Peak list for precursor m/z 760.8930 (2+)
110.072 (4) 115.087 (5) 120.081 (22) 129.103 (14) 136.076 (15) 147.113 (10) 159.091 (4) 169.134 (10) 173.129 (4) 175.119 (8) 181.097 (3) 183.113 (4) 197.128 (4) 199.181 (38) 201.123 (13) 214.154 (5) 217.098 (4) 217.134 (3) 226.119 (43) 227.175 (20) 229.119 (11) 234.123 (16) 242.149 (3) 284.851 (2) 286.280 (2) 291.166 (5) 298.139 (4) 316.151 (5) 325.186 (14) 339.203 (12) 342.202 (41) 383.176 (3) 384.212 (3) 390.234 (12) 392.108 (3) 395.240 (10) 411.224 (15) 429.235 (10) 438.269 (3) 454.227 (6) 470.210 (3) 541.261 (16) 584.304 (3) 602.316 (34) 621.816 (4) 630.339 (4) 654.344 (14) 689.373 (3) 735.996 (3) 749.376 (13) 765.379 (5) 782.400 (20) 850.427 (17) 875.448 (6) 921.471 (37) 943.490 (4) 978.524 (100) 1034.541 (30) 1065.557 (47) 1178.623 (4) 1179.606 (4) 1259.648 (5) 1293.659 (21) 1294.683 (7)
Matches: {"NFPQIATFPDVGSK": "almost certain"}
PTMs: none | Explained intensity: 29% | Protein: sn-1-specific diacylglycerol lipase ABHD11 (414038, A0A7M7RB55) | Location: 243-256 | Measured neutral mass: 1519.771 Da
Peak assignments:
* 120.081 = F immonium
* 129.103 = y1-H2O
* 147.113 = y1
* 234.123 = a2
* 291.166 = y3
* 339.203 = internal PQI
* 390.234 = y4
* 470.210 = b4-NH3
* 584.304 = y6-H2O
* 602.316 = y6
* 621.816 = y12-NH3²⁺
* 630.339 = y12²⁺
* 749.376 = y7
* 850.427 = y8
* 921.471 = y9
* 1034.541 = y10
* 1259.648 = y12

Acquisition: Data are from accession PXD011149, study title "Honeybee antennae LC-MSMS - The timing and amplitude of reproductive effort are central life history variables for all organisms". Organism of origin: Apis mellifera. The study asks why honey bees selected for royal jelly production raise far more queens, focusing on sensory differences in nurse bees. Antennal proteomes of nurse bees from unselected Italian bees and royal jelly bees (3 colonies each) were compared by label-free quantification. Digest: trypsin. MS instrument: Q Exactive.